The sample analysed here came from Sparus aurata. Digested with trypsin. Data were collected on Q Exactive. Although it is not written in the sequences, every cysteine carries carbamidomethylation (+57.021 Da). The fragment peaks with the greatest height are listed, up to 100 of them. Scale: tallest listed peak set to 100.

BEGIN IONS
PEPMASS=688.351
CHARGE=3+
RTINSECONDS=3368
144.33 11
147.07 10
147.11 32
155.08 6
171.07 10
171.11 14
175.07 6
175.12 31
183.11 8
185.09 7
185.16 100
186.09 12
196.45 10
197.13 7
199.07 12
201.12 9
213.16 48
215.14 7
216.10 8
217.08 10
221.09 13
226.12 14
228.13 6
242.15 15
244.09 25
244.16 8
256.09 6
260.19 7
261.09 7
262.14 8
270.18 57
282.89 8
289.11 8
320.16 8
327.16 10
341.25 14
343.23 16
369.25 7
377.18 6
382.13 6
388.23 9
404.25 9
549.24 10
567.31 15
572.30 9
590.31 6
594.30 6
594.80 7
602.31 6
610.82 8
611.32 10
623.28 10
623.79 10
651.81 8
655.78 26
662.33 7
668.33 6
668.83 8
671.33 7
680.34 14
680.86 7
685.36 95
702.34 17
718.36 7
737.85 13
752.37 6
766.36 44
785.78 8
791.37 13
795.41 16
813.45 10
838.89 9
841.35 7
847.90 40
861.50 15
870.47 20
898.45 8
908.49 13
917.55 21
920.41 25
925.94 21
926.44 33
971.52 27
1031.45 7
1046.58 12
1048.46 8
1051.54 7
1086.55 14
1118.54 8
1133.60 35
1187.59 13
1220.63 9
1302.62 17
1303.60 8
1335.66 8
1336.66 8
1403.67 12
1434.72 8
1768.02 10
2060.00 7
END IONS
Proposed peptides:
1. VIGVYGATDTDTGKPAENVR [99%]
Mods: none | Monoisotopic mass: 2062.0331 Da | Intensity explained: 53% | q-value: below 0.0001 | Source protein: Cadherin domain-containing protein (LOC115591512, A0A671UTY0) | Organism: Sparus aurata
Assignments: int IG 171.11, y_1 175.12, a_2 185.16, int TD-H2O 199.07, b_2 213.16, int EN-CO 216.10, int TD 217.08, int YG 221.09, int EN 244.09, b_3 270.18, int GVY 320.16, a_4 341.25, b_4 369.25, int GVYG 377.18, y_3 388.23, y_11 2+ 594.30, y_11 2+ isotope 594.80, y_12 2+ 651.81, y_6-NH3 668.33, y_6 685.36, y_13 2+ 702.34, y_14 2+ 737.85, y_15 2+ 766.36, y_7 813.45, y_16-H2O 2+ 838.89, y_16 2+ 847.90, y_8 870.47, y_18 2+ 925.94, y_18 2+ isotope 926.44, y_9 971.52, y_10 1086.55, y_11 1187.59, y_12 1302.62, y_13 1403.67